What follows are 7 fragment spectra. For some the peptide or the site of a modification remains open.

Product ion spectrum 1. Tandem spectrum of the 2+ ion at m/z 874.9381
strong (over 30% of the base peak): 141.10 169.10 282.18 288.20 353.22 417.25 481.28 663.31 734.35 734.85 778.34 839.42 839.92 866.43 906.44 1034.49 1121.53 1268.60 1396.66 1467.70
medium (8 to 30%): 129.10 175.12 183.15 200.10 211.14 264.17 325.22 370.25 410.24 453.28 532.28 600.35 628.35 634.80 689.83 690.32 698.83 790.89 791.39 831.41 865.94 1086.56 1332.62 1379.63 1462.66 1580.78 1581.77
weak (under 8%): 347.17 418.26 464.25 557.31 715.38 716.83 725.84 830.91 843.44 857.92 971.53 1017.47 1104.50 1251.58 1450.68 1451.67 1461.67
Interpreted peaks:
175.12  y1 +R
288.20  y2 +L
417.25  y3 +E
532.28  y4 +D
663.31  y5 +M
778.34  y6 +D
906.44  y7 +K
1034.49  y8 +Q
1121.53  y9 +S
1268.60  y10 +F
634.80  y10^2
1396.66  y11 +Q
698.83  y11^2
1467.70  y12 +A
734.35  y12^2
1580.78  y13 +I
790.89  y13^2
839.42  y14^2 +P
169.10  b2 +AP
282.18  b3 +I
353.22  b4 +A
481.28  b5 +Q
628.35  b6 +F
715.38  b7 +S
843.44  b8 +Q
971.53  b9 +K
1086.56  b10 +D
1332.62  b12 +MD
1461.67  b13 +E
1017.47  y8-NH3
1104.50  y9-NH3
1251.58  y10-NH3
1379.63  y11-NH3
689.83  y11-H2O^2
690.32  y11-NH3^2
1450.68  y12-NH3
725.84  y12-NH3^2
264.17  b3-H2O
464.25  b5-NH3
141.10  a2
325.22  a4
453.28  a5
600.35  a6
865.94  precursor-H2O^2
866.43  precursor-NH3^2
183.15  internal-PI-CO
200.10  internal-AQ
211.14  internal-PI
347.17  internal-AQF
410.24  internal-PIAQ
557.31  internal-PIAQF
734.85  y12^2 M+1
791.39  y13^2 M+1
839.92  y14^2 M+1
1451.67  y12-NH3 M+1
1462.66  b13 M+1
1581.77  y13 M+1
Peptide: APIAQFSQKDMDELR (low); alternatively APIAQFSQKDMDEIR (low)

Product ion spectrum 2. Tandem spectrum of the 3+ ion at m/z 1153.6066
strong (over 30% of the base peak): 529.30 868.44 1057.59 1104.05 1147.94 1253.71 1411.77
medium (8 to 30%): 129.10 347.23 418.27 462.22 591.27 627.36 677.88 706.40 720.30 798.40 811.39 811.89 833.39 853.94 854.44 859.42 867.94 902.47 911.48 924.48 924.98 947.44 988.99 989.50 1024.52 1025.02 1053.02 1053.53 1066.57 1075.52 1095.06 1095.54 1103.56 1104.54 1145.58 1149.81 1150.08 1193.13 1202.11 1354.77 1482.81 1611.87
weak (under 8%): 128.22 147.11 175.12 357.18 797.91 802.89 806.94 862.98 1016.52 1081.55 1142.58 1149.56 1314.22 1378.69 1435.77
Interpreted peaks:
147.11  y1 +K
347.23  y3 +SL
418.27  y4 +A
1057.59  y10
529.30  y10^2
1253.71  y12 +PV
627.36  y12^2
1354.77  y13 +T
677.88  y13^2
1411.77  y14 +G
706.40  y14^2
1482.81  y15 +A
1611.87  y16 +E
862.98  y17^2 +I
462.22  b4
591.27  b5 +E
720.30  b6 +E
833.39  b7 +L
947.44  b8 +N
1075.52  b9 +K
1378.69  b12 +GFV
811.39  b14^2 +NE
867.94  b15^2 +I
924.48  b16^2 +I
988.99  b17^2 +E
1024.52  b18^2 +A
1053.02  b19^2 +G
1103.56  b20^2 +T
129.10  y1-H2O
797.91  y16-NH3^2
802.89  b14-NH3^2
859.42  b15-NH3^2
1147.94  precursor-NH3^3
357.18  internal-ELN
811.89  b14^2 M+1
868.44  b15^2 M+1
924.98  b16^2 M+1
989.50  b17^2 M+1
1025.02  b18^2 M+1
1053.53  b19^2 M+1
1104.05  b20^2 M+1
Peptide: MMKAEELNKGFVNEIIEAGTPVPGEKEVASLK (very high)
Matched intensity: 78%
Backbone bonds with an ion: 18 of 31
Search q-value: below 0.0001
Order taken from the database: M1-A4, G10-V12, N13-E14, P21-V22, P23-V28, S30-L31

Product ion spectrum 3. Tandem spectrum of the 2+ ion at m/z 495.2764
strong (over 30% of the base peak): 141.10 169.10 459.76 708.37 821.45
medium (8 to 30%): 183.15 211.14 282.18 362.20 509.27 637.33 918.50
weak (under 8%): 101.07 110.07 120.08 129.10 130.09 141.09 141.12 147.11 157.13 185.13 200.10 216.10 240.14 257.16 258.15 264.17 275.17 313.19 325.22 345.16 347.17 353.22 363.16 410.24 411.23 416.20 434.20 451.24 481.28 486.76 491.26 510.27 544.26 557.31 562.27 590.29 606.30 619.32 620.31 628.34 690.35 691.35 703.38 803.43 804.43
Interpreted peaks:
147.11  y1 +K
275.17  y2 +Q
362.20  y3 +S
509.27  y4 +F
637.33  y5 +Q
708.37  y6 +A
821.45  y7 +I
411.23  y7^2
918.50  y8 +P
459.76  y8^2
169.10  b2 +AP
282.18  b3 +I
353.22  b4 +A
481.28  b5 +Q
129.10  y1-H2O
130.09  y1-NH3
257.16  y2-H2O
258.15  y2-NH3
491.26  y4-H2O
619.32  y5-H2O
620.31  y5-NH3
691.35  y6-NH3
804.43  y7-NH3
451.24  y8-NH3^2
264.17  b3-H2O
141.10  a2
325.22  a4
486.76  precursor-NH3^2
157.13  internal-IA-CO
183.15  internal-PI-CO
185.13  internal-IA
200.10  internal-AQ
211.14  internal-PI
216.10  internal-SQ
313.19  internal-IAQ
347.17  internal-AQF
363.16  internal-QFS
410.24  internal-PIAQ
434.20  internal-AQFS
557.31  internal-PIAQF
101.07  Q immonium
120.08  F immonium
Peptide: APIAQFSQK (very high)
Matched intensity: 95%
Backbone bonds with an ion: 8 of 8
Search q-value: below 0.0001
Order taken from the database: none

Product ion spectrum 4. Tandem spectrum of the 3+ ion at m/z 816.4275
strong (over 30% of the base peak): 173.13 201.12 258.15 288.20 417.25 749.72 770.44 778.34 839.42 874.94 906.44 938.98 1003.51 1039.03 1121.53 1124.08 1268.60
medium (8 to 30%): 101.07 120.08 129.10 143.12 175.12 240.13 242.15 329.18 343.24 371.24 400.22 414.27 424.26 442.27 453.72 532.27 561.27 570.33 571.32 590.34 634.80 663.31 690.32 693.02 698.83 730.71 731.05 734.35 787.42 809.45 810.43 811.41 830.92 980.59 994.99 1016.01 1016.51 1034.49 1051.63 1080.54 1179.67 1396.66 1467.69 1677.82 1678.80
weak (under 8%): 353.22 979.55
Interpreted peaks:
175.12  y1 +R
288.20  y2 +L
417.25  y3 +E
532.27  y4 +D
663.31  y5 +M
778.34  y6 +D
906.44  y7 +K
453.72  y7^2
1034.49  y8 +Q
1121.53  y9 +S
561.27  y9^2
1268.60  y10 +F
634.80  y10^2
1396.66  y11 +Q
698.83  y11^2
1467.69  y12 +A
734.35  y12^2
1677.82  y14 +PI
839.42  y14^2
874.94  y15^2 +A
938.98  y16^2 +K
1003.51  y17^2 +E
1039.03  y18^2 +A
730.71  y19^3 +L
1124.08  y20^2 +G
749.72  y20^3
201.12  b2 +SI
258.15  b3 +G
442.27  b5 +LA
571.32  b6 +E
770.44  b8 +KA
980.59  b10 +PI
1051.63  b11 +A
1179.67  b12 +Q
590.34  b12^2
1016.01  b19^2
1080.54  b20^2 +E
400.22  y3-NH3
690.32  y11-NH3^2
830.92  y14-NH3^2
994.99  y17-NH3^2
240.13  b3-H2O
353.22  b4-H2O
424.26  b5-H2O
173.13  a2
414.27  a5
810.43  precursor-H2O^3
242.15  internal-GLA
329.18  internal-AEK
101.07  Q immonium
120.08  F immonium
731.05  y19^3 M+1
1016.51  b19^2 M+1
Peptide: SIGLAEKAPIAQFSQKDMDELR (low); alternatively SIGLAEKAPIAQFSQKDMDEIR (low)

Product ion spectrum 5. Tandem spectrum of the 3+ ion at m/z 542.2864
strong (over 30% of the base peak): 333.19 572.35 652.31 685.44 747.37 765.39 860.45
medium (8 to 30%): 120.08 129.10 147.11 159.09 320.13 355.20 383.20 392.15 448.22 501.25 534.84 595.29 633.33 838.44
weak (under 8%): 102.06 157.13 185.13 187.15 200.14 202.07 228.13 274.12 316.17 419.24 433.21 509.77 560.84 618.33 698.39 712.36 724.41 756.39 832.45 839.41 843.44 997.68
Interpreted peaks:
147.11  y1 +K
333.19  y2 +W
448.22  y3 +D
595.29  y4 +F
652.31  y5 +G
765.39  y6 +I
383.20  y6^2
228.13  b2 +NL
618.33  b5 +KFD
747.37  b6 +E
860.45  b7 +L
129.10  y1-H2O
316.17  y2-NH3
843.44  b7-NH3
200.14  a2
832.45  a7
320.13  internal-GFD
392.15  internal-FDE
433.21  internal-IGFD
102.06  E immonium
120.08  F immonium
159.09  W immonium
Peptide: NLKFDELIGFDWK (very high)
Matched intensity: 67%
Backbone bonds with an ion: 9 of 12
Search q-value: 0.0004
Order taken from the database: N1-L2, K3-D5

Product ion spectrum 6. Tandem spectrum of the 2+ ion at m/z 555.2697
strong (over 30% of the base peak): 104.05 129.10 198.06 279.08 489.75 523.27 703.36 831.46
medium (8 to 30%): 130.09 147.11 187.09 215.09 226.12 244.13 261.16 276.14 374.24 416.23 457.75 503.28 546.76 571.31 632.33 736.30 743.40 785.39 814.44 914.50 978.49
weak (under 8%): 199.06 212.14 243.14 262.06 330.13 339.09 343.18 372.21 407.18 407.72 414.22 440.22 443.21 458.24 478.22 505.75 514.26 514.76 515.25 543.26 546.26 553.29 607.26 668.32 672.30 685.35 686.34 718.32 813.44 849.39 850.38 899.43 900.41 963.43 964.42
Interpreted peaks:
147.11  y1 +K
261.16  y2 +N
374.24  y3 +L
503.28  y4 +E
632.33  y5 +E
703.36  y6 +A
831.46  y7 +K
416.23  y7^2
978.49  y8 +M[Oxidation]
489.75  y8^2
279.08  b2 +MM[Oxidation]
407.18  b3 +K
478.22  b4 +A
607.26  b5 +E
736.30  b6 +E
849.39  b7 +L
963.43  b8 +N
129.10  y1-H2O
130.09  y1-NH3
244.13  y2-NH3
243.14  y4-H2O^2
685.35  y6-H2O
686.34  y6-NH3
343.18  y6-H2O^2
813.44  y7-H2O
814.44  y7-NH3
407.72  y7-NH3^2
914.50  y8-CH4SO
457.75  y8-CH4SO^2
215.09  b2-CH4SO
414.22  b4-CH4SO
543.26  b5-CH4SO
672.30  b6-CH4SO
785.39  b7-CH4SO
899.43  b8-CH4SO
523.27  precursor-CH4SO^2
546.26  precursor-H2O^2
546.76  precursor-NH3^2
276.14  internal-M[Oxidation]K
330.13  internal-AEE
443.21  internal-AEEL
104.05  M immonium
Peptide: MM[Oxidation]KAEELNK (very high)
Matched intensity: 80%
Backbone bonds with an ion: 8 of 8
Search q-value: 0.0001
Order taken from the database: none

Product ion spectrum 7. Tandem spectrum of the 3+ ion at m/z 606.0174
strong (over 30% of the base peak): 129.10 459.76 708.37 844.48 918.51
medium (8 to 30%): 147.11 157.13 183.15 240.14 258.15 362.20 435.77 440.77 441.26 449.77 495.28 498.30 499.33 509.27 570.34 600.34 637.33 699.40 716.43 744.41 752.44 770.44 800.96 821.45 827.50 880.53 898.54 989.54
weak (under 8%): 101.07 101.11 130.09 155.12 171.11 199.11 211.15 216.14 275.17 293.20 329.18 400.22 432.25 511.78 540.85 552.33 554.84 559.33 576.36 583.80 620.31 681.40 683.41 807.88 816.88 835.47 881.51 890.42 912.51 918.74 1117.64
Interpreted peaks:
147.11  y1 +K
275.17  y2 +Q
362.20  y3 +S
509.27  y4 +F
637.33  y5 +Q
708.37  y6 +A
821.45  y7 +I
918.51  y8 +P
459.76  y8^2
989.54  y9 +A
495.28  y9^2
1117.64  y10 +K
559.33  y10^2
744.41  y14^2
800.96  y15^2 +I
844.48  y16^2 +S
216.14  b2 +KS
499.33  b5 +IGL
699.40  b7 +AE
827.50  b8 +K
898.54  b9 +A
449.77  b9^2
498.30  b10^2 +P
554.84  b11^2 +I
835.47  b16^2
129.10  y1-H2O
130.09  y1-NH3
258.15  y2-NH3
620.31  y5-NH3
199.11  b2-NH3
681.40  b7-H2O
880.53  b9-H2O
881.51  b9-NH3
440.77  b9-H2O^2
441.26  b9-NH3^2
101.11  a1
600.34  precursor-NH3^3
171.11  internal-IG
183.15  internal-PI-CO
211.15  internal-PI
329.18  internal-AEK
400.22  internal-AEKA
101.07  Q immonium
Peptide: KSIGLAEKAPIAQFSQK (very high)
Matched intensity: 84%
Backbone bonds with an ion: 14 of 16
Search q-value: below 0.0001
Order taken from the database: G4-L5, A6-E7

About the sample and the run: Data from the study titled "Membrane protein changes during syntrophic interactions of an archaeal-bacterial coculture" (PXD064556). The study covers Nitratidesulfovibrio vulgaris str. Hildenborough and Methanococcus maripaludis S2. Sample details: treatment: monoculture; material: whole cells; medium: CCMA medium, anaerobic, 37 °C; time: stationary phase. Digestion: trypsin. Data were collected with HCD fragmentation on Orbitrap Exploris 480.